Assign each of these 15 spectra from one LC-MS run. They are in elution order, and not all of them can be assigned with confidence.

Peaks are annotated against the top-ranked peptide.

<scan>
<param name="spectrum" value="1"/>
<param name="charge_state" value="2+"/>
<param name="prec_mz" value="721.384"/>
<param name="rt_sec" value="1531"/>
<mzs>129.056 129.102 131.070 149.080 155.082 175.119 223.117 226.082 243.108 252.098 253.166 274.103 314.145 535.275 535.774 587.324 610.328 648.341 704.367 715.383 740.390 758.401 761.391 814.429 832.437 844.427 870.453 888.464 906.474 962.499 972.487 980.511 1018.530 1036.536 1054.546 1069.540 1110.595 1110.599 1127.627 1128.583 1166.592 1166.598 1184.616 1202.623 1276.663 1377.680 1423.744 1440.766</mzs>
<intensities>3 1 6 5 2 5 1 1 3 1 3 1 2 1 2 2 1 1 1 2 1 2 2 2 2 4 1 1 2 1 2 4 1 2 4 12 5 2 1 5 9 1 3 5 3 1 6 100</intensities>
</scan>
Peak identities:
ion	m/z
y1 +R	175.119
y7	704.367
y8 +G	761.391
y11 +PIR	1127.627
b2 +NQ	243.108
b3 +A	314.145
y11-NH3	1110.599
b2-NH3	226.082
parent	1440.766
Best candidate: NQAPIRGSQGSVAR picked at isotope +1
Reliability: fair
Precursor neutral mass: 1440.753 Da (M+1 peak)

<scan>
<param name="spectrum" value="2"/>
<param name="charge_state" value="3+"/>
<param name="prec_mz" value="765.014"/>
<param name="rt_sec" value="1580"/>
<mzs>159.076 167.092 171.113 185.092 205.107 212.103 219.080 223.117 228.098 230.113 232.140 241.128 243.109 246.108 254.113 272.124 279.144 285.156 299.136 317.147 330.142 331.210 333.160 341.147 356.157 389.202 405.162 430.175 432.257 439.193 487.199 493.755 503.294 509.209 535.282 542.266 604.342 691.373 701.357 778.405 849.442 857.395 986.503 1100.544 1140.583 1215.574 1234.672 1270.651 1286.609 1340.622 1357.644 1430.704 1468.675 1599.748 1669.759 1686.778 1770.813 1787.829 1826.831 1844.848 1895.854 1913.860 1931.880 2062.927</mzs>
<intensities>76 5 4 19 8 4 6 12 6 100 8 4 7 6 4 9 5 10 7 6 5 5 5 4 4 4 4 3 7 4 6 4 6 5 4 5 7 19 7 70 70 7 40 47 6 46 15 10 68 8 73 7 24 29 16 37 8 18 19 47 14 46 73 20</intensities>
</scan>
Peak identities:
ion	m/z
y2 +RG	232.140
y3 +V	331.210
y4 +T	432.257
y5 +A	503.294
y6 +T	604.342
y7 +S	691.373
y8 +S	778.405
y9 +A	849.442
y10 +H	986.503
y10^2	493.755
y11 +N	1100.544
y12 +D	1215.574
y13 +A	1286.609
y14 +A	1357.644
y16 +NQ	1599.748
y17 +S	1686.778
y18 +T	1787.829
y19 +G	1844.848
y20 +S	1931.880
y21 +M	2062.927
b2 +TG	159.076
b3 +A	230.113
y11-NH3^2	542.266
y14-NH3	1340.622
y15-NH3	1468.675
y17-NH3	1669.759
y18-NH3	1770.813
y19-H2O	1826.831
y20-H2O	1913.860
b3-H2O	212.103
b5-H2O	430.175
b6-H2O	487.199
int(MS)	219.080
int(SGT-H2O)	228.098
int(NQ)	243.109
int(SGT)	246.108
int(SNQ)	330.142
Best candidate: TGAMSGTSNQAADNHASSTATVRG picked at isotope +1
Reliability: firm
Mods: none; Elemental formula: C88H146N32O38S; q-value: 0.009; Precursor neutral mass: 2292.020 Da (M+1 peak)

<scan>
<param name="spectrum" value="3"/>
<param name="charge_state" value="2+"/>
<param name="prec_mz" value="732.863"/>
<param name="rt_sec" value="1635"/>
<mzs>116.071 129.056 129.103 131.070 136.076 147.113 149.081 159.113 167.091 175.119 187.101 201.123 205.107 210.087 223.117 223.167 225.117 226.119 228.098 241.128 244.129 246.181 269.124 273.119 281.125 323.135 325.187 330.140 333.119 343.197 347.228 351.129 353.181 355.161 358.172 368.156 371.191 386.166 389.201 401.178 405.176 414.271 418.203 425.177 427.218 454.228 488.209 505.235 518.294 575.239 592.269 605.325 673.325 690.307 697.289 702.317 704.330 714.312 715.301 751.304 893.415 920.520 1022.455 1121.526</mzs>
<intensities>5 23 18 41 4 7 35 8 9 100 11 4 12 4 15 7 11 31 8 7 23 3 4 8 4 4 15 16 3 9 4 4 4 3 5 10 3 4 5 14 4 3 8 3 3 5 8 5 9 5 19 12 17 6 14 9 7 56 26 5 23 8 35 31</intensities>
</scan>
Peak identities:
ion	m/z
y1 +K	147.113
y2 +V	246.181
y3 +T	347.228
y5 +GN	518.294
y6 +S	605.325
y8 +C(+57.02)Q	893.415
y9 +E	1022.455
y10 +V	1121.526
b3 +VGS	244.129
b4 +V	343.197
b3-H2O	226.119
b4-H2O	325.187
a2	129.103
int(QSG)	273.119
Best candidate: VGSVVEC(+57.02)QSGNTVK picked at isotope +1
Reliability: firm
Mods: carbamidomethylation on C7; Elemental formula: C59H102N18O23S; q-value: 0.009; Precursor neutral mass: 1463.711 Da (M+1 peak)

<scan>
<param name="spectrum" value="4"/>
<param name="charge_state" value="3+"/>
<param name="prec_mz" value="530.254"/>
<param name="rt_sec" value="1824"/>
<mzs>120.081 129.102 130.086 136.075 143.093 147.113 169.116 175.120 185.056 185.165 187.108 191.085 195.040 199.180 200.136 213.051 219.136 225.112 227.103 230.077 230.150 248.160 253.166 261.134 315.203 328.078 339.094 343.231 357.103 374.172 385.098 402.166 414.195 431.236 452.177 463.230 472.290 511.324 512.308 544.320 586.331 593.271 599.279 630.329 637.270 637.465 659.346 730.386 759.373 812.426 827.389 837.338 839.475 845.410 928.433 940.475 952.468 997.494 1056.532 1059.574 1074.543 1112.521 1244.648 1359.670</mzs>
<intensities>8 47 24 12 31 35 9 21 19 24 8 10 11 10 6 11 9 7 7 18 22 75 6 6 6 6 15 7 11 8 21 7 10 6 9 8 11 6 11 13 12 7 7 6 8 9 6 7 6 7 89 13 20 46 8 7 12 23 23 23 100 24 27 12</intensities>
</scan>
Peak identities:
ion	m/z
y1 +K	147.113
y2 +T	248.160
y9	1074.543
y11 +GL	1244.648
y12 +D	1359.670
b2 +DN	230.077
y1-H2O	129.102
y1-NH3	130.086
y2-H2O	230.150
y9-H2O	1056.532
b2-NH3	213.051
b3-NH3	328.078
b4-NH3	385.098
int(PSREE)	599.279
Best candidate: DNDGLPSREELDTK
Reliability: good
Mods: none; Elemental formula: C64H105N19O28; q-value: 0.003; Precursor neutral mass: 1587.740 Da

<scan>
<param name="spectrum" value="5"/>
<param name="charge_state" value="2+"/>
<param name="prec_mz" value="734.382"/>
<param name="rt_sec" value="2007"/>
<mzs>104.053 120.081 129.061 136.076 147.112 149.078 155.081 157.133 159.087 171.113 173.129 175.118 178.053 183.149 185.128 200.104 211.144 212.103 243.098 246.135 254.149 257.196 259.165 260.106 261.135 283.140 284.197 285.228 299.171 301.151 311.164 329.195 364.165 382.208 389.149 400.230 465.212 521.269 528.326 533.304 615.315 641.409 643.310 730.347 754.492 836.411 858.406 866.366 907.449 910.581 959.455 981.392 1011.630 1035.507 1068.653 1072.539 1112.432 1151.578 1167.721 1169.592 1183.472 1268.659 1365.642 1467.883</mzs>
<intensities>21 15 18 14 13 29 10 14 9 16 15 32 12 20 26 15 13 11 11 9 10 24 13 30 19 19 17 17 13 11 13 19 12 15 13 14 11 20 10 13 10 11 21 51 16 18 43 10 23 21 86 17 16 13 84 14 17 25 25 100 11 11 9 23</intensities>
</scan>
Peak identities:
ion	m/z
y1 +R	175.118
y3 +GP	329.195
y7	643.310
y8 +S	730.347
y9 +Q	858.406
y10 +T	959.455
y11 +L	1072.539
y12 +P	1169.592
b2 +LA	185.128
b3 +N	299.171
y12-H2O	1151.578
a2	157.133
int(ANP)	283.140
Best candidate: LANPLTQSGGAEGPR
Reliability: firm
Mods: none; Elemental formula: C61H102N20O22; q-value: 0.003; Precursor neutral mass: 1466.749 Da

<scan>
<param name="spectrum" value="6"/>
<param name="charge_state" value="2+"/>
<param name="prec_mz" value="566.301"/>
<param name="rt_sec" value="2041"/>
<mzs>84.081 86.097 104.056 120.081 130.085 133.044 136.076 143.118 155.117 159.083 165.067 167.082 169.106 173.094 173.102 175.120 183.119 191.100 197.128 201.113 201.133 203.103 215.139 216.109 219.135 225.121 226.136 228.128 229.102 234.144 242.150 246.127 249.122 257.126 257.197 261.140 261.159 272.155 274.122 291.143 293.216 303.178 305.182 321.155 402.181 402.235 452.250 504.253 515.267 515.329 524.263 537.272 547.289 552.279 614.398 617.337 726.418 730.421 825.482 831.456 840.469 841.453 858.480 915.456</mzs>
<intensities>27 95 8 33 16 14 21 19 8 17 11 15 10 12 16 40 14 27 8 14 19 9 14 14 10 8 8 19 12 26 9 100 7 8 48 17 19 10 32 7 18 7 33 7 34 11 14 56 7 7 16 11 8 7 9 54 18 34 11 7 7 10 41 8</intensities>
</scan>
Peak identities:
ion	m/z
y1 +R	175.120
y5	504.253
y6 +L	617.337
y7 +I	730.421
y8 +Q	858.480
b2 +C(+57.02)I	274.122
b3 +Q	402.181
b4 +I	515.267
y8-H2O	840.469
y8-NH3	841.453
a1	133.044
a2	246.127
int(IQ)	242.150
imm(L/I)	86.097
Best candidate: C(+57.02)IQILGASNR
Reliability: firm
Mods: carbamidomethylation on C1; Elemental formula: C46H82N16O15S; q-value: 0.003; Precursor neutral mass: 1130.587 Da

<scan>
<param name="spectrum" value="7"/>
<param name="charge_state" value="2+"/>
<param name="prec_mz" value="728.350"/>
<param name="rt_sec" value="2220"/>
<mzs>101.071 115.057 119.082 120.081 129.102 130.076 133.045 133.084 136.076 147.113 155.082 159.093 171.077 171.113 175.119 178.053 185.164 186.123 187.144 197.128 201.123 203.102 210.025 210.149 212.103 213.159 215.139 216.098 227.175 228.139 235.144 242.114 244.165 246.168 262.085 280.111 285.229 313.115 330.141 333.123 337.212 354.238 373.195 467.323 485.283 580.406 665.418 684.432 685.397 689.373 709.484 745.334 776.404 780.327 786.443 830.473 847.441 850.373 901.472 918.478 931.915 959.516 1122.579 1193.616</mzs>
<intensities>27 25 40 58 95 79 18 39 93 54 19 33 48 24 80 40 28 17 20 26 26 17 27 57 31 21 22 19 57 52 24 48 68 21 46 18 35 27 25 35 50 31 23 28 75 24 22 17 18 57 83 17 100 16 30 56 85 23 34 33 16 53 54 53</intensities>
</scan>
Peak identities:
ion	m/z
y1 +R	175.119
y7	830.473
y8 +E	959.516
y9 +Y	1122.579
y10 +A	1193.616
b2 +TC(+57.02)	262.085
b3 +A	333.123
imm(Y)	136.076
Best candidate: TC(+57.02)AYETLNEVVR picked at isotope +1
Reliability: good
Mods: carbamidomethylation on C2; Elemental formula: C61H99N17O22S; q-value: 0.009; Precursor neutral mass: 1454.685 Da (M+1 peak)

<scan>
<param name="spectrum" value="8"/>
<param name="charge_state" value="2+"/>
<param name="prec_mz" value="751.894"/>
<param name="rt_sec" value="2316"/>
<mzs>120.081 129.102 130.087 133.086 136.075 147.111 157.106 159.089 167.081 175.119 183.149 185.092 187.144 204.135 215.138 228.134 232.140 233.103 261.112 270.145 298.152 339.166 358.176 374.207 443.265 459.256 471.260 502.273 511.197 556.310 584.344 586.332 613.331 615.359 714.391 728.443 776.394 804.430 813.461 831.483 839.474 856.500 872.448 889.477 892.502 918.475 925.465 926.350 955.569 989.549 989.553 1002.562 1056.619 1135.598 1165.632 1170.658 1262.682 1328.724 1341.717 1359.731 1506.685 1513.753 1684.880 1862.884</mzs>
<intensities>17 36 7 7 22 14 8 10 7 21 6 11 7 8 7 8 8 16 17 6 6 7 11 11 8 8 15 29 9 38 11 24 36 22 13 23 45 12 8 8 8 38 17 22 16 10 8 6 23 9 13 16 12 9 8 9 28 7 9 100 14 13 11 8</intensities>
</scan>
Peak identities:
ion	m/z
y1 +R	175.119
y2 +G	232.140
y5 +GNV	502.273
y6 +I	615.359
y7 +L	728.443
y8 +Q	856.500
y9 +V	955.569
y10 +T	1056.619
y11 +N	1170.658
y8-NH3	839.474
Best candidate: EMANTVQLIGNVGR picked at isotope +1
Reliability: firm
Mods: none; Elemental formula: C62H108N20O21S; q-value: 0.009; Precursor neutral mass: 1501.773 Da (M+1 peak)

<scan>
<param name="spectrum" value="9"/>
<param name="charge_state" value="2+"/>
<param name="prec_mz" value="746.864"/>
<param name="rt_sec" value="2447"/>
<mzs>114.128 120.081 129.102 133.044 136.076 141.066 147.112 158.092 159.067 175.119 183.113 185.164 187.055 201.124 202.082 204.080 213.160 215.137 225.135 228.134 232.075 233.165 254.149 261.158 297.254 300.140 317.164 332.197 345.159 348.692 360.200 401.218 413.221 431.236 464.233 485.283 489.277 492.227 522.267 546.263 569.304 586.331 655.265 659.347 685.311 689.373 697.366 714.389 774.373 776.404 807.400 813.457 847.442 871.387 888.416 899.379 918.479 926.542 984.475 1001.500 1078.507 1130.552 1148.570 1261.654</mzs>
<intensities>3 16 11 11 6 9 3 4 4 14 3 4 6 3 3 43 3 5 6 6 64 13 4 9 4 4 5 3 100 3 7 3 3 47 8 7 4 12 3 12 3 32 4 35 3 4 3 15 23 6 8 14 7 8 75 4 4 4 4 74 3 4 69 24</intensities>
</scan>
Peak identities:
ion	m/z
y1 +R	175.119
y4 +GAG	360.200
y5 +A	431.236
y6 +D	546.263
y7 +L	659.347
y8 +D	774.373
y9 +N	888.416
y10 +I	1001.500
y11 +F	1148.570
y12 +L	1261.654
b2 +C(+57.02)A	232.075
b3 +L	345.159
b4 +F	492.227
y1-NH3	158.092
y9-NH3	871.387
y10-NH3	984.475
y11-H2O	1130.552
a1	133.044
a2	204.080
a3	317.164
a4	464.233
int(IN)	228.134
int(LF-CO)	233.165
int(LF)	261.158
int(ALF)	332.197
imm(F)	120.081
Best candidate: C(+57.02)ALFINDLDAGAGR
Reliability: firm
Mods: carbamidomethylation on C1; Elemental formula: C63H101N19O21S; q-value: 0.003; Precursor neutral mass: 1491.713 Da

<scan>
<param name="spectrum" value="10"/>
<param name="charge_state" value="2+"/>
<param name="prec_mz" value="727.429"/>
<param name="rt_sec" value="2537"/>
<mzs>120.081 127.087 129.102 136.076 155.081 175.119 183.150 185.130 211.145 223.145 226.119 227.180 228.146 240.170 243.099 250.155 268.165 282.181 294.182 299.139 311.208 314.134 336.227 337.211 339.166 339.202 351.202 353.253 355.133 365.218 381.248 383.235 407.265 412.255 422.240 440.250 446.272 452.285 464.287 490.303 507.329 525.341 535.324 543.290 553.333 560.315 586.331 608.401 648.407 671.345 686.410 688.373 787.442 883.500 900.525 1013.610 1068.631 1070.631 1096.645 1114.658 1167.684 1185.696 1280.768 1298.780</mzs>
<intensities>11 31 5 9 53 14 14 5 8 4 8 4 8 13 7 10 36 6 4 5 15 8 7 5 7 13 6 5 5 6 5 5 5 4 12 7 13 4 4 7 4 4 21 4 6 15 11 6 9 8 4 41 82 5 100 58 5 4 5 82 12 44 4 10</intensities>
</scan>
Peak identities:
ion	m/z
y1 +R	175.119
y4 +GTL	446.272
y5 +N	560.315
y6 +Q	688.373
y7 +V	787.442
y8 +L	900.525
y9 +L	1013.610
y10 +T	1114.658
y11 +A	1185.696
y12 +L	1298.780
b2 +GP	155.081
b3 +L	268.165
b4 +A	339.202
b5 +T	440.250
b6 +L	553.333
y5-NH3	543.290
y6-NH3	671.345
y8-NH3	883.500
y10-H2O	1096.645
y11-H2O	1167.684
y12-H2O	1280.768
b3-H2O	250.155
b5-H2O	422.240
b6-H2O	535.324
b7-H2O	648.407
a2	127.087
a3	240.170
a4	311.208
a5	412.255
a6	525.341
int(PL-CO)	183.150
int(LA)	185.130
int(PL)	211.145
int(PLA)	282.181
Best candidate: GPLATLLVQNGTLR picked at isotope +1
Reliability: firm
Mods: none; Elemental formula: C64H113N19O19; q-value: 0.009; Precursor neutral mass: 1452.843 Da (M+1 peak)

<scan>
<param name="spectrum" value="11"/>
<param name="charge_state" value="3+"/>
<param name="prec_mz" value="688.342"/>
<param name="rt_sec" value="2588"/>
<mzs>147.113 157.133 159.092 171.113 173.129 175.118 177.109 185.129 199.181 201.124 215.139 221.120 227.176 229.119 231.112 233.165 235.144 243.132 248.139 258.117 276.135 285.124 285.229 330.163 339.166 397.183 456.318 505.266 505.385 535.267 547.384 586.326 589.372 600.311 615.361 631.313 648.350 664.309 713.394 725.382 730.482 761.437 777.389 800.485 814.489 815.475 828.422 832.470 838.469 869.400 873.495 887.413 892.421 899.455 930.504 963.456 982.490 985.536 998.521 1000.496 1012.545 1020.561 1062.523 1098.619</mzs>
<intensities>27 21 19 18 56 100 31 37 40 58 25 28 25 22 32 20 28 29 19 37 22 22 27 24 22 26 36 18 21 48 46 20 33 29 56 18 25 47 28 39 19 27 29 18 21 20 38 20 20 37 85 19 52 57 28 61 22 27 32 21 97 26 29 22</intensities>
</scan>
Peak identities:
ion	m/z
y1 +R	175.118
y4 +NM(+15.99)V	535.267
y5 +E	664.309
y6 +I	777.389
y7 +D	892.421
y8 +A	963.456
y9 +V	1062.523
b2 +IA	185.129
b9	887.413
b10 +I	1000.496
y5-CH4SO	600.311
y6-CH4SO	713.394
y7-CH4SO	828.422
y8-CH4SO	899.455
y9-CH4SO	998.521
b9-H2O	869.400
b10-H2O	982.490
a2	157.133
Best candidate: IAVEGQSDSIVADIENM(+15.99)VR picked at isotope +1
Reliability: firm
Mods: oxidation on M17; Elemental formula: C85H144N24O33S; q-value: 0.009; Precursor neutral mass: 2062.004 Da (M+1 peak)

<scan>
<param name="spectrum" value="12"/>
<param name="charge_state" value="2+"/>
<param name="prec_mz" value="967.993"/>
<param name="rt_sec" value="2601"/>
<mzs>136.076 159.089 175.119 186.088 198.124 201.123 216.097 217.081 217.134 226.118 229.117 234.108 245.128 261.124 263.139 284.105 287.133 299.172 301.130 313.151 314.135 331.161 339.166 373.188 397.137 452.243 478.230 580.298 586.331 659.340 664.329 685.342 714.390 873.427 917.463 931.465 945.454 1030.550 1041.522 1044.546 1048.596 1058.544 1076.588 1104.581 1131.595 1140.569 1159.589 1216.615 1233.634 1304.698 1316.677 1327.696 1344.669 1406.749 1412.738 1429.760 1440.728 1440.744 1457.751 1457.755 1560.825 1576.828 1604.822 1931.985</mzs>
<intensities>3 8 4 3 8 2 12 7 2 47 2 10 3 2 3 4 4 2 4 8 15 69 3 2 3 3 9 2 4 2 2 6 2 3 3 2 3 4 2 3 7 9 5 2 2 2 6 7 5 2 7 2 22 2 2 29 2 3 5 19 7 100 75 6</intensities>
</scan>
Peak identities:
ion	m/z
y2 +QS	234.108
y3 +P	331.161
y4 +F	478.230
y12	1406.749
b2 +WN	301.130
b5 +IDR	685.342
b7 +PY	945.454
b8 +L	1058.544
b9 +T	1159.589
b9^2	580.298
b10 +G	1216.615
b11 +Q	1344.669
b12 +L	1457.755
b13 +F	1604.822
y2-H2O	216.097
y2-NH3	217.081
y3-H2O	313.151
y3-NH3	314.135
b2-NH3	284.105
b8-NH3	1041.522
b11-NH3^2	664.329
b12-NH3	1440.728
a7	917.463
a8	1030.550
a9	1131.595
a11	1316.677
a12	1429.760
a13	1576.828
int(GQ)	186.088
int(PQ-CO)	198.124
int(ID-CO)	201.123
int(FP-CO)	217.134
int(PQ)	226.118
int(ID)	229.117
int(FP)	245.128
int(PY)	261.124
int(TGQ)	287.133
int(GQL)	299.172
int(FPQ)	373.188
imm(Y)	136.076
imm(W)	159.089
Best candidate: WNIDRPYLTGQLFPQS
Reliability: firm
Mods: none; Elemental formula: C90H131N23O25; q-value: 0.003; Precursor neutral mass: 1933.971 Da

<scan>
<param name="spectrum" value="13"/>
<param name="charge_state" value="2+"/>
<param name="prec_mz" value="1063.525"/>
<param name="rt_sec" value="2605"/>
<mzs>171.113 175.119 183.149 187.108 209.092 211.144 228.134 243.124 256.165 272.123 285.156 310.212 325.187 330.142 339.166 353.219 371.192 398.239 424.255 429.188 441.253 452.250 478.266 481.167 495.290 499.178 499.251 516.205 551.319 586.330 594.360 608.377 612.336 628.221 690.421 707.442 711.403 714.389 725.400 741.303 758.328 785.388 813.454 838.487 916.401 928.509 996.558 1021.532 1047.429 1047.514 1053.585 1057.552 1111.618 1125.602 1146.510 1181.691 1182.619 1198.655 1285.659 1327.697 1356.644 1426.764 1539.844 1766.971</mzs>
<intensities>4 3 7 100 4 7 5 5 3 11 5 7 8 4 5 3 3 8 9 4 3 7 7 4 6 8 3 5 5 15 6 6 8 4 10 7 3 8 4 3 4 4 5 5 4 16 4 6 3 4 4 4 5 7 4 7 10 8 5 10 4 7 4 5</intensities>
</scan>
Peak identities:
ion	m/z
y2 +PA	187.108
b2 +LG	171.113
b4 +IN	398.239
b5 +P	495.290
b6 +I	608.377
b7 +V	707.442
b8 +M	838.487
b10 +SA	996.558
b11 +G	1053.585
b12 +E	1182.619
b5-NH3	478.266
b7-NH3	690.421
int(GIN)	285.156
int(PIV)	310.212
int(INP)	325.187
int(SGNA)	330.142
int(AGEL)	371.192
int(NPIV)	424.255
int(PIVM)	441.253
Best candidate: LGINPIVMSAGELESGNAGEPA
Reliability: good
Mods: none; Elemental formula: C90H148N24O33S; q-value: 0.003; Precursor neutral mass: 2125.035 Da

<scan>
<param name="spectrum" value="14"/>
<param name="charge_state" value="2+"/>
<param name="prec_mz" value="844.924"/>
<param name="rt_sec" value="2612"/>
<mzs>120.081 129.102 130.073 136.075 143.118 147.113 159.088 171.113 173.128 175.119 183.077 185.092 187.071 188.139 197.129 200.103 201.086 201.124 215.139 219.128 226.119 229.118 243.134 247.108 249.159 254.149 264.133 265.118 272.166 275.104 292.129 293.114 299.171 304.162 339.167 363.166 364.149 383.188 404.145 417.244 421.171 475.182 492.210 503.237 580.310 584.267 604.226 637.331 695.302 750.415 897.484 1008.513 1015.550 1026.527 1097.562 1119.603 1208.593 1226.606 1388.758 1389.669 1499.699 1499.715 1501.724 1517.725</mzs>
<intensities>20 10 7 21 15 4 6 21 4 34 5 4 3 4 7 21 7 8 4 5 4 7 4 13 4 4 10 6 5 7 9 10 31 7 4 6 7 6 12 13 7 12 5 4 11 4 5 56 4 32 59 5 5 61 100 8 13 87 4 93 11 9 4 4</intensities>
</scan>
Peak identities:
ion	m/z
y1 +R	175.119
y2 +E	304.162
y3 +L	417.244
y4 +Y	580.310
y5 +G	637.331
y6 +L	750.415
y7 +F	897.484
y8 +E	1026.527
y9 +A	1097.562
y10 +E	1226.606
y11 +Y	1389.669
y12 +Q	1517.725
b2 +VA	171.113
b3 +Q	299.171
y8-H2O	1008.513
y10-H2O	1208.593
y12-H2O	1499.715
a2	143.118
int(EA-H2O)	183.077
int(AQ)	200.103
int(EA)	201.086
int(LE-CO)	215.139
int(LE)	243.134
int(QY-CO)	264.133
int(YE-CO)	265.118
int(YE-H2O)	275.104
int(QY)	292.129
int(YE)	293.114
int(AQY)	363.166
int(YEA)	364.149
int(QYE)	421.171
int(AQYE)	492.210
imm(F)	120.081
imm(Y)	136.075
Best candidate: VAQYEAEFLGYLER picked at isotope +1
Reliability: firm
Mods: none; Elemental formula: C78H114N18O24; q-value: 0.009; Precursor neutral mass: 1687.833 Da (M+1 peak)

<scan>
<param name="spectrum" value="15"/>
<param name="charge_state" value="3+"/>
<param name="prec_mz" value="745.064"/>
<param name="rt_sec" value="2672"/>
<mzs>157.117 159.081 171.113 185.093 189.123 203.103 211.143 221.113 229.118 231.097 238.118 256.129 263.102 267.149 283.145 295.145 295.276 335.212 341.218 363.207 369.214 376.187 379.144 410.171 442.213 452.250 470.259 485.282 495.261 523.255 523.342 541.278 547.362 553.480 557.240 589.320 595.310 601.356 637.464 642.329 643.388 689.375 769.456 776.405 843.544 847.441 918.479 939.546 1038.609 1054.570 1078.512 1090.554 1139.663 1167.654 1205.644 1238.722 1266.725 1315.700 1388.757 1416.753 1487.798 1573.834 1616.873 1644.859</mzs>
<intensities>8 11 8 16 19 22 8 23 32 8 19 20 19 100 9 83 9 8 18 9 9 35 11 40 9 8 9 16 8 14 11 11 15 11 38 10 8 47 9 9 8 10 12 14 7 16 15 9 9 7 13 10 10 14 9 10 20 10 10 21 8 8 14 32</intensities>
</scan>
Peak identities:
ion	m/z
y2 +TT	221.113
y6	589.320
b2 +VE	229.118
b7	769.456
b10 +PGM	1054.570
b11 +L	1167.654
b12 +V	1266.725
b14 +C(+57.02)F	1573.834
b15 +A	1644.859
y2-H2O	203.103
a11	1139.663
a12	1238.722
a15	1616.873
Best candidate: VETGIIRPGMLVC(+57.02)FAPTGLTT
Reliability: good
Mods: carbamidomethylation on C13; Elemental formula: C99H165N25O29S2; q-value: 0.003; Precursor neutral mass: 2232.170 Da

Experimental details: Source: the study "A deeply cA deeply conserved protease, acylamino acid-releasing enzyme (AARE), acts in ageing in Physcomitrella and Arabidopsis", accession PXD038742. The study examines the role of acylamino acid-releasing enzymes (AARE), proteases acting on oxidized proteins, in plant ageing in the moss Physcomitrella and in Arabidopsis. Proteomics here covers immunoprecipitations of Citrine-tagged PpAARE isoforms from Physcomitrella protonema to identify the tagged protein and its interaction partners, including other AARE isoforms. Digestion enzyme: trypsin. The instrument was Q Exactive.